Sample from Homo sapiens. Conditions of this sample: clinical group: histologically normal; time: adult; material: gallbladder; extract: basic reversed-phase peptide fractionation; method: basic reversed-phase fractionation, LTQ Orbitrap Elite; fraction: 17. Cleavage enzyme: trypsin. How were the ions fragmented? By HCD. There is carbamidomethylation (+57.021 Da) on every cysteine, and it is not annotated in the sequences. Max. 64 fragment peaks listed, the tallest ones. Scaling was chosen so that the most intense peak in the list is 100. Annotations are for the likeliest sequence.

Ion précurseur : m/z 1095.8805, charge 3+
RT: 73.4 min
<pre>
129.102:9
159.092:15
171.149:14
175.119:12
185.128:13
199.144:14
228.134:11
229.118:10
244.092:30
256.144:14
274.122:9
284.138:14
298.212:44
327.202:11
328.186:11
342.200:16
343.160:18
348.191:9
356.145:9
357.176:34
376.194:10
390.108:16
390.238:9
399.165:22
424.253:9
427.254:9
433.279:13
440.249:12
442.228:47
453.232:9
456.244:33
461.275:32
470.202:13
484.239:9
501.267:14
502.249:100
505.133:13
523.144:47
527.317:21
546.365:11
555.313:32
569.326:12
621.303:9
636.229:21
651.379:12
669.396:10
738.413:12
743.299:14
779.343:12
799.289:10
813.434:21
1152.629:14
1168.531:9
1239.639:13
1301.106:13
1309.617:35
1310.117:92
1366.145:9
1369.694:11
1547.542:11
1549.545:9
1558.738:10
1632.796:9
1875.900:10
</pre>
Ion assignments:
y4	502.25
y7	813.43
y10	1152.63
y11	1239.64
y14	1632.80
y17	1875.90
y24(2+)	1309.62
y25(2+)	1366.15
b2	199.14
b3	327.20
b4	442.23
b5	555.31
y1-18	129.10
y4-18	484.24
y24-17(2+)	1301.11
b6-17	651.38
a2	171.15
a5	527.32
int. DAG	244.09
int. DLI	342.20
int. VQD	343.16
int. PQ(deam)E	356.15
int. QDL	357.18
int. PWD	399.17
int. VQDL	456.24
int. PWDA	470.20
immonium W	159.09
y24(2+) iso1	1310.12
Sequence: VVQDLIPWDAGTDSGVTYESPNKPTIPQ(deam)EK (highly likely)
Modified residues: deamidation on Q28 | Monoisotopic mass: 3284.6089 Da | Bonds covered: 11 of 29 | Stretches of unproven order: P7-D13, S14-V16, T17-E19, P21-K23, P24-I26, P27-K30